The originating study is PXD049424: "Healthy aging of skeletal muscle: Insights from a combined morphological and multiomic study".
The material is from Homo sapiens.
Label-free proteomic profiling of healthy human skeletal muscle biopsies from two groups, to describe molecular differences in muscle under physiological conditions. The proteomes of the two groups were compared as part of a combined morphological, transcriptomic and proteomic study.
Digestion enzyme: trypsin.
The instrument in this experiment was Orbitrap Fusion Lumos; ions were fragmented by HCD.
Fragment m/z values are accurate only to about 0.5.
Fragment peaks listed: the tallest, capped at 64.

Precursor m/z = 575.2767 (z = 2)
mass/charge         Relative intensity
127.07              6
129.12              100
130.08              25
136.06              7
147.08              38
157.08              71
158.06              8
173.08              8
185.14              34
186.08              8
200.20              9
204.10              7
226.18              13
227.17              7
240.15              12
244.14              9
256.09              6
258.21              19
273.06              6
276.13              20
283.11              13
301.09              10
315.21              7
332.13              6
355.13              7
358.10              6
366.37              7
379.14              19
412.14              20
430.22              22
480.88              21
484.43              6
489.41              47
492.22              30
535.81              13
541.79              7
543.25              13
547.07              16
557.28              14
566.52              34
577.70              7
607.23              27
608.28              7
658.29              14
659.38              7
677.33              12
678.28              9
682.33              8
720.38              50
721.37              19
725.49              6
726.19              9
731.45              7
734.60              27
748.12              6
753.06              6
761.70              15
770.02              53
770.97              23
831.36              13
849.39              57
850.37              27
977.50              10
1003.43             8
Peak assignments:
mz,ion
129.12,y1-H2O
147.08,y1
173.08,b2
258.21,y2-H2O
273.06,a3
276.13,y2
283.11,b3-H2O
301.09,b3
379.14,y3
412.14,b4-H2O
430.22,b4
489.41,y8 2+
492.22,y4
543.25,b5
566.52,precursor-H2O 2+
607.23,y5
608.28,y5 isotope
658.29,b6
659.38,b6 isotope
720.38,y6
721.37,y6 isotope
831.36,y7-H2O
849.39,y7
850.37,y7 isotope
977.50,y8
1003.43,b9
First choice: GDKELDLCEK [99%]
Modifications: none; Precursor mass error: +0.4 ppm; Explained intensity: 55%; Backbone bonds with an ion: 8 of 9; Species: Homo sapiens; Measured neutral mass: 1148.539 Da